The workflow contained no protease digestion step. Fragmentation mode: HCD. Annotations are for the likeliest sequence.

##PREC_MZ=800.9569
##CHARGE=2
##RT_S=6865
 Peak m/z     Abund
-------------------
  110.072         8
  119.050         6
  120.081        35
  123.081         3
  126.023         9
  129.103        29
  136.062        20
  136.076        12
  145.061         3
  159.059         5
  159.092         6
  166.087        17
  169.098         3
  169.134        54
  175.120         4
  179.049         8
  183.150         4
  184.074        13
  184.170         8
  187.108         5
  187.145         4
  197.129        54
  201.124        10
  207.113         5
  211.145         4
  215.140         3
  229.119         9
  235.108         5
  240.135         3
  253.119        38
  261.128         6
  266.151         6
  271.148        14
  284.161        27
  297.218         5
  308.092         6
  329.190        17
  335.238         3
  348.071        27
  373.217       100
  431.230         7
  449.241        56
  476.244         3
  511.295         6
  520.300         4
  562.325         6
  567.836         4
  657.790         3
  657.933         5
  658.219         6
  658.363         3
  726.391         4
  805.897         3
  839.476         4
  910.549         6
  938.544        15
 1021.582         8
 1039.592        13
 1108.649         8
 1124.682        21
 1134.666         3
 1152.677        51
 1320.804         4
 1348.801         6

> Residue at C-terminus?
F (phenylalanine).

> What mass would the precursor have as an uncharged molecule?
From (m/z − 1.00728) × 2 we get 1599.899 Da.

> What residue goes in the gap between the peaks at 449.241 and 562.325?
The gap amounts to 113.084; the matching residue is leucine or isoleucine (L/I) at residue mass 113.084.

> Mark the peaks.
{"166.087": "y1 +F", "253.119": "y2 +S", "449.241": "y4 +PV", "562.325": "y5 +L", "229.119": "b2 +DL", "726.391": "b6", "839.476": "b7 +L", "938.544": "b8 +V", "1039.592": "b9 +T", "520.300": "b9^2", "1152.677": "b10 +L", "1348.801": "b12 +PV", "235.108": "y2-18", "431.230": "y4-18", "1021.582": "b9-18", "511.295": "b9-18^2", "1134.666": "b10-18", "567.836": "b10-18^2", "201.124": "a2", "910.549": "a8", "1124.682": "a10", "1320.804": "a12", "266.151": "internal-PVS-18", "284.161": "internal-PVS", "120.081": "imm. F"}

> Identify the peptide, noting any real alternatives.
1) DLLNNRLVTLPVSF	0.99

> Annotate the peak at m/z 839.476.
m/z 839.476 is identified as b7, representing the first 7 residues (DLLNNRL), charge 1+.

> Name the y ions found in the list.
y1, y2, y4 and y5.

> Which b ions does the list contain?
b2, b6, b7, b8, b9, b10 and b12.

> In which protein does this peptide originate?
Leucine-rich repeat-containing protein 59 (Lrrc59, Q922Q8), residues 91 to 104.